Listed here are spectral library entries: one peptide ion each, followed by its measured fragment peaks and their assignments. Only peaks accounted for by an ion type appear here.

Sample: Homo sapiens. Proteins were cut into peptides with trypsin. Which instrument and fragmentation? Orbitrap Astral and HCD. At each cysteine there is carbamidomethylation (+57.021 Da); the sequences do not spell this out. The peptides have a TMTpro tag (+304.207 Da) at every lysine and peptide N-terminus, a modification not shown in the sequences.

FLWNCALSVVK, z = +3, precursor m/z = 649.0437
159.092 [25] = imm(W)
232.075 [11] = int. CA
451.320 [54] = y1
452.282 [13] = b1
550.389 [71] = y2
565.367 [100] = b2
723.452 [9] = a3
736.498 [14] = y4
751.448 [75] = b3
865.486 [44] = b4
1096.554 [15] = b6
1278.663 [12] = b8-H2O
Certainty: 99%